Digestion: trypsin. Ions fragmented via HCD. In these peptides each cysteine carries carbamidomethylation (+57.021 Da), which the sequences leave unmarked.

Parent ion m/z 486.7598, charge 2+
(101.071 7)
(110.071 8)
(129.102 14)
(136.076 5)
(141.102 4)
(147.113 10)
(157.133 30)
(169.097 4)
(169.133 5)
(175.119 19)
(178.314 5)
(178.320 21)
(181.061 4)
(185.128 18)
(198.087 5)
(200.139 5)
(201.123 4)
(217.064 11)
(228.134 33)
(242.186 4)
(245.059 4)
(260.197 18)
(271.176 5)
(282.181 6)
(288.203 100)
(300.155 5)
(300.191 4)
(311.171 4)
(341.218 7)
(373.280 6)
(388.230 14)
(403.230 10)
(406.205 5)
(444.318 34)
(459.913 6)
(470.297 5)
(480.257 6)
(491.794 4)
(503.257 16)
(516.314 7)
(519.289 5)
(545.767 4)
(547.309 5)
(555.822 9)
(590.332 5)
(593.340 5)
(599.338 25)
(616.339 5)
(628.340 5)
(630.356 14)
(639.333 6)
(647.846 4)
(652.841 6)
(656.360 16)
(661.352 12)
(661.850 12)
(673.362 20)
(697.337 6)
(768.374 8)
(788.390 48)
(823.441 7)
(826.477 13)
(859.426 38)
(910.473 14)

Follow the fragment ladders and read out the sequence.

The 2+ precursor at m/z 486.7598 corresponds to a neutral mass of 971.505 Da.

y series, read from the C-terminus, starting from water plus a proton (19.018):
y1 175.119: +156.101 = R
y? 388.230: +213.111 = a gap, perhaps G + R, or N + V
y? 503.257: +115.027 = D
y? 616.339: +113.082 = L/I
y? 673.362: +57.023 = G
y? 788.390: +115.028 = D
y? 859.426: +71.036 = A
Gap between the last y ion and the whole peptide (MH+): 113.09 = L/I

b series, read from the N-terminus, beginning at a proton (1.007):
b2 185.128: +184.121 = a gap, perhaps A + L/I
b3 300.155: +115.027 = D

The steps fix LADGLD[213.111]R, where a mass stands for residues that they leave open. Each L may be isoleucine.

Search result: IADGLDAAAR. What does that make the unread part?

213.111 Da is AAA, whose residues add up to 213.111.
Total: 971.504 Da calculated, 971.505 Da from the precursor.

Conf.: near certain
Peak annotations: 175.119 y1; 388.230 y4; 503.257 y5; 616.339 y6; 673.362 y7; 788.390 y8; 859.426 y9; 185.128 b2; 300.155 b3; 157.133 a2